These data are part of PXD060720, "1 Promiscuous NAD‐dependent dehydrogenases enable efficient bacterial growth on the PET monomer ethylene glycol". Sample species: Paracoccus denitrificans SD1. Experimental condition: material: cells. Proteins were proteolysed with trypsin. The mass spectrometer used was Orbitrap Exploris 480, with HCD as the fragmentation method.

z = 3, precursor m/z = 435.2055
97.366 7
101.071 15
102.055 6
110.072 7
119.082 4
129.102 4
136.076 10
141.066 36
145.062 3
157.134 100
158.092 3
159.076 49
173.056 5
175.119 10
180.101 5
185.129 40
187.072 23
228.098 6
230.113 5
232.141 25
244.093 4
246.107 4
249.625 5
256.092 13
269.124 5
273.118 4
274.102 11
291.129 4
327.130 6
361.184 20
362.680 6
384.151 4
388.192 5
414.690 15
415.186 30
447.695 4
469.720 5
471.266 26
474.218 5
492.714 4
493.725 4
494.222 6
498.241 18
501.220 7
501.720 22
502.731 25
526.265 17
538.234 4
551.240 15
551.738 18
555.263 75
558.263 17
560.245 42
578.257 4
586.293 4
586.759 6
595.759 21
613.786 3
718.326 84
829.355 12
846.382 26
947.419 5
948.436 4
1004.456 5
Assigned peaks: y1 +R 175.119; y2 +G 232.141; y3 +E 361.184; y4 +H 498.241; y4++ 249.625; y5 +G 555.263; y6 +Y 718.326; y7 +Q 846.382; y8++ +T 474.218; y9 +G 1004.456; y9++ 502.731; y10++ +D 560.245; y11++ +A 595.759; b2 +LA 185.129; y1-NH3 158.092; y5-NH3 538.234; y7-NH3 829.355; y7-H2O++ 414.690; y7-NH3++ 415.186; y9-H2O++ 493.725; y9-NH3++ 494.222; y10-H2O++ 551.240; y11-H2O++ 586.759; a2 157.134; internal GT-H2O 141.066; internal DG-CO 145.062; internal GT 159.076; internal DG 173.056; internal AD 187.072; internal TQ 230.113; internal ADG 244.093; internal DGT-H2O 256.092; internal DGT 274.102; immonium Q 101.071; immonium E 102.055; immonium H 110.072; immonium Y 136.076; y10-H2O++ 13C 551.738
Leading candidate: LADGTQYGHEGR
Estimated confidence: 0.99
Mods: none
Molecular formula: C54H82N18O20
Calculated mass: 1302.5953 Da
Intensity explained: 81%
From protein: Efflux transporter, RND family, MFP subunit (Pden_1780, A1B2Y3)
Position in protein: 245-256
Neutral mass: 1302.595 Da
Order taken from the database: none